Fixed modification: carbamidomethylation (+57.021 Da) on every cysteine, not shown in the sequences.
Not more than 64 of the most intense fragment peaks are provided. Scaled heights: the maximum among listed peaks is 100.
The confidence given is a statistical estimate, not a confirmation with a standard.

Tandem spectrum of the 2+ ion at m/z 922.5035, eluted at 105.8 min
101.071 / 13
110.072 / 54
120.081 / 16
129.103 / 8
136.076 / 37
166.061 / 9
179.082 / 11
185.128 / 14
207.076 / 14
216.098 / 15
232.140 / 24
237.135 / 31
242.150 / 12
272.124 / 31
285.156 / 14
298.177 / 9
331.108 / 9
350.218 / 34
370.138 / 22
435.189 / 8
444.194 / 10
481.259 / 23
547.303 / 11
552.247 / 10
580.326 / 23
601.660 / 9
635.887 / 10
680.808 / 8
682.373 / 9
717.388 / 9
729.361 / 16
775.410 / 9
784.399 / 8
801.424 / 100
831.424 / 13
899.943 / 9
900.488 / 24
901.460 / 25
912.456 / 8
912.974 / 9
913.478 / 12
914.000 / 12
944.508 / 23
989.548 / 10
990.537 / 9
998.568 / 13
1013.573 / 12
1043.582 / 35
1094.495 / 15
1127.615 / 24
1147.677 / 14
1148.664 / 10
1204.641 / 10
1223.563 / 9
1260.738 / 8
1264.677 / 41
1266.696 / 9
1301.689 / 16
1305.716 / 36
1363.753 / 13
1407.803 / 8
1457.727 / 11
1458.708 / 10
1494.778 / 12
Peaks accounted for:
y2: 232.140
y7: 801.424
y8: 900.488
y9: 1013.573
y10: 1127.615
y11: 1264.677
y12: 1363.753
y12(2+): 682.373
y13: 1494.778
b2: 237.135
b3: 350.218
b4: 481.259
b5: 580.326
b6: 717.388
b7: 831.424
b8: 944.508
b9: 1043.582
y7-NH3: 784.399
parent-NH3(2+): 914.000
immonium H: 110.072
immonium F: 120.081
Candidate peptides:
1) VHLMVHNLVPPFLDGR (almost certain)
Modified residues: none; Precursor mass error: -0.1 ppm; Explained intensity: 49%; Protein match: Pre-mRNA-splicing factor ATP-dependent RNA helicase PRP16 (DHX38, Q92620); Location: 405-420; Protein's organism: Homo sapiens; Observed mass: 1842.992 Da

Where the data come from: The sample originates from Homo sapiens. Sample conditions: material: cultured cells; method: SILAC triplex (light, medium, heavy), Q Exactive HCD DDA; mixed cell types: embryonic stem cells, embryonic stem cell-derived MSC, bone marrow-derived MSC; extract: nuclear protein fraction; fraction: 8. Protease: trypsin. Spectra were acquired by HCD fragmentation.